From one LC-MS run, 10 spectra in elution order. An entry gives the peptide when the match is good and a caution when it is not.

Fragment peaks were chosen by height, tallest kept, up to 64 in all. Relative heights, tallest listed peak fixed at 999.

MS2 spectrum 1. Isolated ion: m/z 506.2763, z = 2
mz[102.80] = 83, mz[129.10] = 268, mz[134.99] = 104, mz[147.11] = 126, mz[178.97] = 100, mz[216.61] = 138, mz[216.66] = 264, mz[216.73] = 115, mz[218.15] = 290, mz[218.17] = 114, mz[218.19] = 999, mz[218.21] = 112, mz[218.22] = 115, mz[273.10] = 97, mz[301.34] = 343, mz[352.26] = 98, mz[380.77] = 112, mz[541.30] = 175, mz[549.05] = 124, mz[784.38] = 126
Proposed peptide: KVDQPPEAK
Probability: 0.95
Calculated monoisotopic mass: 1010.5397 Da
Bonds covered: 4 of 8
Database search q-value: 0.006
Protein: Heat shock protein 105 kDa (Hsph1, Q61699)
What each peak is:
- 147.11: y1
- 218.15: y2
- 541.30: y5
- 784.38: y7
- 129.10: y1-H2O

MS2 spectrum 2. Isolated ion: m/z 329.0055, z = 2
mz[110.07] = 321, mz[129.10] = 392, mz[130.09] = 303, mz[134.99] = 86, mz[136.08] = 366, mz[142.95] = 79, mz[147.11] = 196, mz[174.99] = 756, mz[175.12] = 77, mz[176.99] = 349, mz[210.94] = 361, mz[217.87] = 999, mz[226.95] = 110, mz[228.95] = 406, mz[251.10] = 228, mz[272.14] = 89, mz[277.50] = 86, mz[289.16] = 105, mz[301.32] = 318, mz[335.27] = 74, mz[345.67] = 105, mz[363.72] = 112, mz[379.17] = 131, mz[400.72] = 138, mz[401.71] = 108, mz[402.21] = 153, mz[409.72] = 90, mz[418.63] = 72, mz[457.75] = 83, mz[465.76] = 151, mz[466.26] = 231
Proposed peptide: no peptide assigned

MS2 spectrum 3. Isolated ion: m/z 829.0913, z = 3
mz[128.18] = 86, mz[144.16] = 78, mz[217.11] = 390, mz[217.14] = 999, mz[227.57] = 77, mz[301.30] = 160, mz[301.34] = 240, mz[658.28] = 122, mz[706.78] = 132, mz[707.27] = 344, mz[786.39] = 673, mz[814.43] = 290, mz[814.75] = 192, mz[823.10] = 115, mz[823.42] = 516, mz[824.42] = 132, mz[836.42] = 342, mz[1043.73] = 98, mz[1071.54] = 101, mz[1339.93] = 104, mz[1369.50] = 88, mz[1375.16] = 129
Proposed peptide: none found

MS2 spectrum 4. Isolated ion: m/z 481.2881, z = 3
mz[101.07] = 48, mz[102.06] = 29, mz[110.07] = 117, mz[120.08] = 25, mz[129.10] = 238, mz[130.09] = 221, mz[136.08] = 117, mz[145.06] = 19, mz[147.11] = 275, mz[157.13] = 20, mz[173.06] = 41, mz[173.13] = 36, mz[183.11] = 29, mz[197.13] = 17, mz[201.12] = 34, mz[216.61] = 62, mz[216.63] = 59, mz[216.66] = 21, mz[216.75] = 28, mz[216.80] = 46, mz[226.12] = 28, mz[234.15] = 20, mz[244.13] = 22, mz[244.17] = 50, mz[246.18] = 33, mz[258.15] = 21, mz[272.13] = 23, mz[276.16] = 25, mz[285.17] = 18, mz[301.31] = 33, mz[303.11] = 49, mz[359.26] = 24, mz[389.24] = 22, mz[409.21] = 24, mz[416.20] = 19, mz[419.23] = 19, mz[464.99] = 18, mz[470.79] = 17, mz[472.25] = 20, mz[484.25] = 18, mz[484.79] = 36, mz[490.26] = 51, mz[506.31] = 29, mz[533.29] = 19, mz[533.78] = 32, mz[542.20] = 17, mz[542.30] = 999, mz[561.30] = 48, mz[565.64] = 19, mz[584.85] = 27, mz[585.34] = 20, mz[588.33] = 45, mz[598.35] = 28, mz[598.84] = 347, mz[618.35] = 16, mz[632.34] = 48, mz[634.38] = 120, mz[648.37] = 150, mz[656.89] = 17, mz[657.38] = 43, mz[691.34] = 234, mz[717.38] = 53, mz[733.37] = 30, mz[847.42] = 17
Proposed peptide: ALRRTLQEDLVK
Probability: 0.80
What each peak is:
- 147.11: y1
- 246.18: y2
- 359.26: y3
- 484.79: b8++
- 542.30: b9++
- 598.84: b10++
- 648.37: b11++
- 129.10: y1-H2O
- 130.09: y1-NH3
- 533.29: b9-H2O++
- 533.78: b9-NH3++
- 157.13: a2
- 101.07: Imm-Q
- 102.06: Imm-E
Apparently also in the isolation window: DGVCAQIEK (2+, m/z 481.73): b2 173.06, b3 272.13, y2 276.16, y3 389.24, y5 588.33, y6 691.34

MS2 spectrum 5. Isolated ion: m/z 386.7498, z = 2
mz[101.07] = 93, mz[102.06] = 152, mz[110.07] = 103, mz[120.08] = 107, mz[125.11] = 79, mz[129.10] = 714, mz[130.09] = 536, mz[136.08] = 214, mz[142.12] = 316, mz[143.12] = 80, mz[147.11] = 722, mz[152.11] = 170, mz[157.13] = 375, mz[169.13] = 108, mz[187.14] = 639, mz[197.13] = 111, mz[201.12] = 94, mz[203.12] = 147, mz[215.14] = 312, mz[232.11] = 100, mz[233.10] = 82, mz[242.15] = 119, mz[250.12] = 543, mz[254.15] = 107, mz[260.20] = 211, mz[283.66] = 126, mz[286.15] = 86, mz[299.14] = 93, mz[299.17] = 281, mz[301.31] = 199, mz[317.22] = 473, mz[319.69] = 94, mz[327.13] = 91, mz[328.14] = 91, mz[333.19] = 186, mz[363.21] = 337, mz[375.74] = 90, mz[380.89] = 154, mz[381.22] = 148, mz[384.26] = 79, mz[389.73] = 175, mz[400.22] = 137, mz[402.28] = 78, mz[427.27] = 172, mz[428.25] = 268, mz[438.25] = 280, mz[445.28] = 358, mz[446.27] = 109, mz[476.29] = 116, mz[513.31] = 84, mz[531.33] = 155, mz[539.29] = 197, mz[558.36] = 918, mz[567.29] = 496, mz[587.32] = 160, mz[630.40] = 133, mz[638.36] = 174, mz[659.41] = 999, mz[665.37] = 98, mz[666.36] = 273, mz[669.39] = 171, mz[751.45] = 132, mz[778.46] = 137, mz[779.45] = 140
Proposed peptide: LTIQGLK
Probability: 0.98
Calculated monoisotopic mass: 771.4854 Da
Bonds covered: 6 of 6
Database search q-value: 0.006
Protein: Aconitate hydratase, mitochondrial (Aco2, Q99KI0)
What each peak is:
- 147.11: y1
- 260.20: y2
- 317.22: y3
- 445.28: y4
- 558.36: y5
- 659.41: y6
- 215.14: b2
- 129.10: y1-H2O
- 130.09: y1-NH3
- 427.27: y4-H2O
- 428.25: y4-NH3
- 197.13: b2-H2O
- 187.14: a2
- 299.17: internal IQG
- 400.22: internal TIQG
- 101.07: Imm-Q

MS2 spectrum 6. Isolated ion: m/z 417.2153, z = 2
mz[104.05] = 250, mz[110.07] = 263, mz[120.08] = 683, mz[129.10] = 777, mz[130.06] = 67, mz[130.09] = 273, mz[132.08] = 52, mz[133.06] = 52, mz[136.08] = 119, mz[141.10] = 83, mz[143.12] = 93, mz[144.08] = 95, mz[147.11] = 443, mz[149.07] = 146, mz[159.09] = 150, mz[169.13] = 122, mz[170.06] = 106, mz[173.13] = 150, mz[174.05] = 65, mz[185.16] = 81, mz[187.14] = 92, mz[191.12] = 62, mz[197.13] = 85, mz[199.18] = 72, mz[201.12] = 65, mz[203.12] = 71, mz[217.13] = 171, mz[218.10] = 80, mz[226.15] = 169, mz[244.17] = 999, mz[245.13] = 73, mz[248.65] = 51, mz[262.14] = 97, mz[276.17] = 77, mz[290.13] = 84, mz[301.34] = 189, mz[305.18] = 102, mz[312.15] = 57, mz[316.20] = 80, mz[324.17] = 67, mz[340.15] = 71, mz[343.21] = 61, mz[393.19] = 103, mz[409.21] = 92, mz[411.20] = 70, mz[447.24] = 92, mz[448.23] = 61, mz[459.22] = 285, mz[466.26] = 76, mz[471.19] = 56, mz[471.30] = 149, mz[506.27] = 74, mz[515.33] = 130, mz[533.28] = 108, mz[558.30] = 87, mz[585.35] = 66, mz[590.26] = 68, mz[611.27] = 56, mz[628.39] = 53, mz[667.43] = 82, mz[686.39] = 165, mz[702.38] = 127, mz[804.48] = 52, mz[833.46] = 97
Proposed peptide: no reliable match

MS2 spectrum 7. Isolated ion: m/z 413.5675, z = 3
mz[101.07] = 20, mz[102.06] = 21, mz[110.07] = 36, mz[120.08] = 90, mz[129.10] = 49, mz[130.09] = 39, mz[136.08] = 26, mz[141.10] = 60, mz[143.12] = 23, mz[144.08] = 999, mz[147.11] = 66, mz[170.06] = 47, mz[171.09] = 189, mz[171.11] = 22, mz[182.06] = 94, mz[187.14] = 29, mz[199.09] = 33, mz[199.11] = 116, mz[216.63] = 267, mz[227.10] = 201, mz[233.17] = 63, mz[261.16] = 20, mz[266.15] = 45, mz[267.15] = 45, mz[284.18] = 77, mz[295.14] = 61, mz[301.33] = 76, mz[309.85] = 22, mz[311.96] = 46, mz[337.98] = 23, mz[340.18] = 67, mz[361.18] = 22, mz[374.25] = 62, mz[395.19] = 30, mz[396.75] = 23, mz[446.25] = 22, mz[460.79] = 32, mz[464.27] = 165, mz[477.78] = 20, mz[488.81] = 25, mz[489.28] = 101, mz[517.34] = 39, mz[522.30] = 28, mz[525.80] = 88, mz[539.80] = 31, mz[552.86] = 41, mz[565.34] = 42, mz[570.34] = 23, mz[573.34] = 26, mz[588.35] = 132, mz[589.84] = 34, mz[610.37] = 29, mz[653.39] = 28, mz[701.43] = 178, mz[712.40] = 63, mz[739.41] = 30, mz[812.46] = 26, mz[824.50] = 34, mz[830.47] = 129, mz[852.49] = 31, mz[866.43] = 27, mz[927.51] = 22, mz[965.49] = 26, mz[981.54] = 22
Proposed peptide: unassigned

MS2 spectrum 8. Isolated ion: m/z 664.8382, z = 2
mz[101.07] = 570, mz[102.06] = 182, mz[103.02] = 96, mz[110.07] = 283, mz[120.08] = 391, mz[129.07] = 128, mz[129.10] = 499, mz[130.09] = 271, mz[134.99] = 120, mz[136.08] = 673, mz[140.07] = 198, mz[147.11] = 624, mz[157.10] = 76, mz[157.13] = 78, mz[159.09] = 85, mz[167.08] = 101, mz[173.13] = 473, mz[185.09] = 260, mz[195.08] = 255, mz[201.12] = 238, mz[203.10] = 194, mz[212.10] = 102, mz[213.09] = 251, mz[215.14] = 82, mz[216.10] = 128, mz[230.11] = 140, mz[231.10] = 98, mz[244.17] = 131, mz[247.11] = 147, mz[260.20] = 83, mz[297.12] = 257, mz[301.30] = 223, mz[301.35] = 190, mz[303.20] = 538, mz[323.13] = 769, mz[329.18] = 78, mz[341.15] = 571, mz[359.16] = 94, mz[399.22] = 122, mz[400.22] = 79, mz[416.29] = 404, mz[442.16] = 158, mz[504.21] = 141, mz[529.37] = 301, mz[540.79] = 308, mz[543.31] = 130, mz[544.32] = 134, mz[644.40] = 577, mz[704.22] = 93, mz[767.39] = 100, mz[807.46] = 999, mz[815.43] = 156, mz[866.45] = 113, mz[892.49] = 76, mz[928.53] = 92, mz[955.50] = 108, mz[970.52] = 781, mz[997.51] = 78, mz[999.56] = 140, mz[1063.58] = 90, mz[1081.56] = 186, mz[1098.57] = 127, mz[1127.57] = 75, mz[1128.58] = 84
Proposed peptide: unassigned

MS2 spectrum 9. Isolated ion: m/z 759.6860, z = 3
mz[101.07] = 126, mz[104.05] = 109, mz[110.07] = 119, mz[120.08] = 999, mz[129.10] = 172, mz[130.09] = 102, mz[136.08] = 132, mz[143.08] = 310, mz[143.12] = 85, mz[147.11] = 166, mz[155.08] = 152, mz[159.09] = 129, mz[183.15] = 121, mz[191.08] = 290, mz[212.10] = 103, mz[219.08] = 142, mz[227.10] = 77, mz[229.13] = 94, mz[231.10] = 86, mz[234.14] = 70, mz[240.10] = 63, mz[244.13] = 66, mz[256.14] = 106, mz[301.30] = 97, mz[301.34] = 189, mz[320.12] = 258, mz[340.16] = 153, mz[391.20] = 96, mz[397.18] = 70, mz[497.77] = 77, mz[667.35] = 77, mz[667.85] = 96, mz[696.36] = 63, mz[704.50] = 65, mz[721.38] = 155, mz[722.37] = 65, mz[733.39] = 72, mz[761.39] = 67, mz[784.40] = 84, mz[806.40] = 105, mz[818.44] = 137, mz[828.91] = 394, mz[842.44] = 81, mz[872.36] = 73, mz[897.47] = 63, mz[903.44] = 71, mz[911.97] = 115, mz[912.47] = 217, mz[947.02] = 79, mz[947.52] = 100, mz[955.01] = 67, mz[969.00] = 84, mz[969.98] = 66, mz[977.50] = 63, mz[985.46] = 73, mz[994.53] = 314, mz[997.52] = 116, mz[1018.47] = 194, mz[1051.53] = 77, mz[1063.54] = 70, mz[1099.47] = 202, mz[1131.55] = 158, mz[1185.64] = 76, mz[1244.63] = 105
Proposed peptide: none found

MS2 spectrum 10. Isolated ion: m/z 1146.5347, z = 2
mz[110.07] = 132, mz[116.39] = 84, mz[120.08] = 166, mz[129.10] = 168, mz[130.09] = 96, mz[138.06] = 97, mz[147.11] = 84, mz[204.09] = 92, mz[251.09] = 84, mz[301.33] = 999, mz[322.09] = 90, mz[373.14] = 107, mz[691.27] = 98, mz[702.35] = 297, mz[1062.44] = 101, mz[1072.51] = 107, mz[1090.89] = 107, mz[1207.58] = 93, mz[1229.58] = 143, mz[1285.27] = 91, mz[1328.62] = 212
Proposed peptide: no confident match

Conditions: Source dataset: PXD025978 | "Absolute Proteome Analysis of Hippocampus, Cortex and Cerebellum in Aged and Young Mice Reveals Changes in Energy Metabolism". The sample analysed here came from Mus musculus. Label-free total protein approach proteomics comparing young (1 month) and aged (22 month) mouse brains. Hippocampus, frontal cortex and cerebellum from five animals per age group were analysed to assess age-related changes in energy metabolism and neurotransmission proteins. The sample: strain: C57BL/10J; extract: SDS lysate, MED FASP LysC and trypsin digest. Proteins were cut into peptides with trypsin. These are HCD spectra acquired on Q Exactive HF.